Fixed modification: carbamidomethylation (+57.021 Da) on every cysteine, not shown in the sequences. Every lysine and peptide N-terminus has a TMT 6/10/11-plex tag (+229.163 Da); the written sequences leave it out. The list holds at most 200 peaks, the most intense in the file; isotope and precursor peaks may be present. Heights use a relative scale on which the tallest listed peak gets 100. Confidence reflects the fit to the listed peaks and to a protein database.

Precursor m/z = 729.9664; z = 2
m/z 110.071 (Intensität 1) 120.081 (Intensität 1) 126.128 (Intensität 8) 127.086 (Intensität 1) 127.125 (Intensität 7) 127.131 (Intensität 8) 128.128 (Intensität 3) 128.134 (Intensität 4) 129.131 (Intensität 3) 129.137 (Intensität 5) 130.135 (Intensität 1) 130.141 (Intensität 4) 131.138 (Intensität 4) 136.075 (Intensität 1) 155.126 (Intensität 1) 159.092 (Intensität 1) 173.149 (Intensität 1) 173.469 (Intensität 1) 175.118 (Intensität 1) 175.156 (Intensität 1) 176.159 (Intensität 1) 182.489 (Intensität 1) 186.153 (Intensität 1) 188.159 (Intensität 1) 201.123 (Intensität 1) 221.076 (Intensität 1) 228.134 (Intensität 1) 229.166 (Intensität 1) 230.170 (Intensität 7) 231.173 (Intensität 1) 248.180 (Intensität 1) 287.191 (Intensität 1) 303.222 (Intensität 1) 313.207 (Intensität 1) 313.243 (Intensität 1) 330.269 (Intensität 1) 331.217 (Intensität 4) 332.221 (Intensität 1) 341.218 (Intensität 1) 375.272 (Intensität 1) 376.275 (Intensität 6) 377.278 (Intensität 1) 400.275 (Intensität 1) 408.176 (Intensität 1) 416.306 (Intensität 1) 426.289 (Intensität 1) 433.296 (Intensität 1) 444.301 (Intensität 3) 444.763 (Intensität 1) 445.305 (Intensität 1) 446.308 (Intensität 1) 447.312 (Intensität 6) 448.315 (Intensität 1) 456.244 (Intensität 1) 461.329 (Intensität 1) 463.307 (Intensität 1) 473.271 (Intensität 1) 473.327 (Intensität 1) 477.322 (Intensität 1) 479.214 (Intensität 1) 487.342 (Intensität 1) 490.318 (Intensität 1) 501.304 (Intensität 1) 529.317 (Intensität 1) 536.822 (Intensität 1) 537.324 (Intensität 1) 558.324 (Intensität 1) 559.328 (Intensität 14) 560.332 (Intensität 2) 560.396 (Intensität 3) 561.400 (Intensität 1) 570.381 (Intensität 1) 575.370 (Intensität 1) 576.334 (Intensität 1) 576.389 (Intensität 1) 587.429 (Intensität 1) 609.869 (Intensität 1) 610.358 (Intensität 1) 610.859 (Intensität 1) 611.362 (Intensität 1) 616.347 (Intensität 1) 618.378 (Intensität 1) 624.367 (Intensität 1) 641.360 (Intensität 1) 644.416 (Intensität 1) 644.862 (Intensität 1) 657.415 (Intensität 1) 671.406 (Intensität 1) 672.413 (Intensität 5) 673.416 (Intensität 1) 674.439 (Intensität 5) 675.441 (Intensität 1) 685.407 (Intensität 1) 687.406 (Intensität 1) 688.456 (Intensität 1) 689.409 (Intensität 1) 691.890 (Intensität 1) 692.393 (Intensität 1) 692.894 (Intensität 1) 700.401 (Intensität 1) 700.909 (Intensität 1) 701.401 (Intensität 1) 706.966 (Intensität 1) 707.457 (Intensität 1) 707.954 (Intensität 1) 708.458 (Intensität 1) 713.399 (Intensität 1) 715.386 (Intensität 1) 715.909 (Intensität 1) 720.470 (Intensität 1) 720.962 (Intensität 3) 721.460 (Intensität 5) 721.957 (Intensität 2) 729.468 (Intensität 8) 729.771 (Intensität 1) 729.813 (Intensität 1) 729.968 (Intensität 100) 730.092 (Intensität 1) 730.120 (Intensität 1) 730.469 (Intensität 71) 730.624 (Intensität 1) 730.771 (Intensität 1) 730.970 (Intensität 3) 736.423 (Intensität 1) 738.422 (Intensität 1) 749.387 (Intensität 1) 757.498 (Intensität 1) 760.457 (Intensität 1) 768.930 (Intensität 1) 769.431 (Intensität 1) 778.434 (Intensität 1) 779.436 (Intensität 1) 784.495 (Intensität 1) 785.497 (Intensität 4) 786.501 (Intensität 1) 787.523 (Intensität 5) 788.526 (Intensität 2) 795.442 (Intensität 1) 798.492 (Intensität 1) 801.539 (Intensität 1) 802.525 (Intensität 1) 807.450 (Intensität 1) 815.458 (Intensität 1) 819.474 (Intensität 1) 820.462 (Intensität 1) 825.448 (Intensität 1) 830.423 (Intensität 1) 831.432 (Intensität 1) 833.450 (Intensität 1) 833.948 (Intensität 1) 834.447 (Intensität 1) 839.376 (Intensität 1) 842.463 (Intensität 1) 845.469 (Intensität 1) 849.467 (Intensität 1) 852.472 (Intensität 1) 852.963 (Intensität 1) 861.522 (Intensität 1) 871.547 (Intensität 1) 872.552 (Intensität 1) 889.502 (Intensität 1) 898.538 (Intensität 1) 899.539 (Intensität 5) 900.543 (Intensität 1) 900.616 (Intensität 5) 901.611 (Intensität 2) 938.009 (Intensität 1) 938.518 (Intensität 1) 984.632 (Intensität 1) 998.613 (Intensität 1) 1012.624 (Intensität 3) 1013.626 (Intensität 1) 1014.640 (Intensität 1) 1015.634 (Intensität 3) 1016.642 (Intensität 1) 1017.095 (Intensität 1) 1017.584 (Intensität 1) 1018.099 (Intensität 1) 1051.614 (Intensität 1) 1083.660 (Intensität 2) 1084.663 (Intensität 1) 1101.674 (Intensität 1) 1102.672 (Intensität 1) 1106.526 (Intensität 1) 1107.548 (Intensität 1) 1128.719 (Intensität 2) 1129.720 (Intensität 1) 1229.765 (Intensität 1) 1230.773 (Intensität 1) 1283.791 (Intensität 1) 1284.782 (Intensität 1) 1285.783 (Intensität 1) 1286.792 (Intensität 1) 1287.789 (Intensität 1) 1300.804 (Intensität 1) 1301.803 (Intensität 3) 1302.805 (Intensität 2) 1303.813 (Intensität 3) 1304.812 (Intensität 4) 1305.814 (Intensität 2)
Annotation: 376.28 [y1] | 447.31 [y2] | 560.40 [y3] | 674.44 [y4] | 787.52 [y5] | 900.62 [y6] | 1015.63 [y7] | 1128.72 [y8] | 331.22 [b1] | 444.30 [b2] | 559.33 [b3] | 672.41 [b4] | 785.50 [b5] | 899.54 [b6] | 1012.62 [b7] | 1083.66 [b8] | 657.42 [y4-NH3] | 998.61 [y7-NH3] | 426.29 [b2-H2O] | 303.22 [a1] | 416.31 [a2] | 644.42 [a4] | 757.50 [a5] | 871.55 [a6] | 984.63 [a7] | 720.96 [p-H2O++] | 721.46 [p-NH3++] | 729.97 [p++] | 228.13 [internal LN] | 341.22 [internal ILN] | 456.24 [internal DILN] | 230.17 [whole tag] | 126.13 [reporter] | 127.13 [reporter] | 127.13 [reporter] | 128.13 [reporter] | 128.13 [reporter] | 129.13 [reporter] | 129.14 [reporter] | 130.14 [reporter] | 130.14 [reporter] | 131.14 [reporter] | 231.17 [whole tag 13C] | 332.22 [b1 13C] | 377.28 [y1 13C] | 445.31 [b2 13C] | 448.32 [y2 13C] | 560.33 [b3 13C] | 561.40 [y3 13C] | 673.42 [b4 13C] | 675.44 [y4 13C] | 721.96 [p-NH3++ 13C] | 730.47 [p++ 13C] | 730.97 [p++ 13C2] | 786.50 [b5 13C] | 788.53 [y5 13C] | 872.55 [a6 13C] | 900.54 [b6 13C] | 901.61 [y6 13C] | 1013.63 [b7 13C] | 1016.64 [y7 13C] | 1084.66 [b8 13C] | 1129.72 [y8 13C]
Ranking:
* TIDILNIAK (99%)
Mods: only the fixed ones; Formula: C61[13C]8H121N13[15N]2O18; Error: -2.8 ppm; Backbone bonds with an ion: 8 of 8; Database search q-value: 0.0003; Taxon: Chaetomium thermophilum; Measured neutral mass: 1457.918 Da
Likely also present: AAFGLAEAGFNTACISK (3+, m/z 729.39): 463.31 [y2] | 576.33 [b4] | 576.39 [y3] | 736.42 [y4] | 760.46 [b6] | 889.50 [b7]

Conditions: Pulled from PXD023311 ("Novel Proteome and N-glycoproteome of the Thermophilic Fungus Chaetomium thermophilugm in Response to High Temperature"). The sample is from Thermochaetoides thermophila. Conditions of this sample: strain: CGMCC 3.17990; material: mycelium; medium: CCM medium; time: 3 days growth; temperature: 30, 50 and 55 °C mixed in one TMT set; fraction: 18. Proteins were digested with trypsin. MS instrument: Q Exactive Plus | fragmentation: HCD.